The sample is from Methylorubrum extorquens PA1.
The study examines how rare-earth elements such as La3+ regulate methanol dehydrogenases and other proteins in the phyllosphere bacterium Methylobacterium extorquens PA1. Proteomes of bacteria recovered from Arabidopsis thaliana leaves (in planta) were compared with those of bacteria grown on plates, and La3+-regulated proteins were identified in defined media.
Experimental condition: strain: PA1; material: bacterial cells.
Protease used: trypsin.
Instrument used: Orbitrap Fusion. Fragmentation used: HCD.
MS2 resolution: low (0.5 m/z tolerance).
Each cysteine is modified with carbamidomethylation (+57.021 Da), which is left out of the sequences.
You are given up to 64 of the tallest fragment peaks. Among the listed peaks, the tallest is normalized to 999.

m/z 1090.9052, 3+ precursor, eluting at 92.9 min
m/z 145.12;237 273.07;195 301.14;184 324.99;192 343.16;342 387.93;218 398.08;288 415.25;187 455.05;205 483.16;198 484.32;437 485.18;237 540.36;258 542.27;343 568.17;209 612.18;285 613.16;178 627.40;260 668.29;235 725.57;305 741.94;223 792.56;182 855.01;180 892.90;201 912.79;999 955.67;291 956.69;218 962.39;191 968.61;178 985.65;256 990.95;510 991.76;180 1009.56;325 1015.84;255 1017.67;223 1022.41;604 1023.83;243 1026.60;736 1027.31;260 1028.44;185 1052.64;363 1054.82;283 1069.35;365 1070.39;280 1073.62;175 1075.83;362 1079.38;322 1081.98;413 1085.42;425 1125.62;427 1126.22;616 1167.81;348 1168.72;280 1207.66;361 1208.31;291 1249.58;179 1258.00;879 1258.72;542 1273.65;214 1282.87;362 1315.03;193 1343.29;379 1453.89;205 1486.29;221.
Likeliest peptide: TAQDGNGLTYAQAGVDIDAGNALVETIKPLVR
P(correct): 90%
PTMs: none
Formula: C141H232N40O49
Calculated mass: 3269.6892 Da
Error: +1.4 ppm
Matched intensity: 37%
Bonds covered: 12 of 31
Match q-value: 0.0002
Interpreted peaks:
y4 484.32
y6 725.57
y8 955.67
y9 1054.82
y10 1167.81
y16++ 855.01
y17++ 912.79
y18++ 962.39
y22++ 1125.62
y23++ 1207.66
y24++ 1258.00
b3 301.14
b22++ 1052.64
b4-H2O 398.08
b7-NH3 627.40
a2 145.12
a3 273.07
y19++ or y29+++ 990.95
b26++ or b13-H2O 1273.65
y8 iso1 956.69
y10 iso1 1168.72